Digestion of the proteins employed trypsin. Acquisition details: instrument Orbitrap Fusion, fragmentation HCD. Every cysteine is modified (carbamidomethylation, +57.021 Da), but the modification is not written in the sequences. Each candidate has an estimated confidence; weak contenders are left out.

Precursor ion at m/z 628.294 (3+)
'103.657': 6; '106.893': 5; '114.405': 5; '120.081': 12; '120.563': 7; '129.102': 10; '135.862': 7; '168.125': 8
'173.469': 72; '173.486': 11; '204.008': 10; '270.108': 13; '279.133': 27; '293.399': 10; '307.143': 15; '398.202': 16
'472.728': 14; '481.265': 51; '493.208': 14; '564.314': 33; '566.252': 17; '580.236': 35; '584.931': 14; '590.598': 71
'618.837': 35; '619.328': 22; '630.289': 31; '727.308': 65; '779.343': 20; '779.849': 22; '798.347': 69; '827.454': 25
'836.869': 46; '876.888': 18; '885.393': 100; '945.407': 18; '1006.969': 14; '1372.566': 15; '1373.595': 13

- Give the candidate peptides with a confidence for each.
  #1 IPDGKPENSFAFSGECK | 0.99

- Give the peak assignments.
  immonium F at 120.081, y1-H2O at 129.102, int. PDG at 270.108, y2 at 307.143, int. PDGK at 398.202, y4 at 493.208, y5 at 580.236, y16+++ at 590.598, y6 at 727.308, y14++ at 779.343, b15-H2O++ at 779.849, y7 at 798.347, y15++ at 836.869, y16-NH3++ at 876.888, y16++ at 885.393, y8 at 945.407, y12 at 1372.566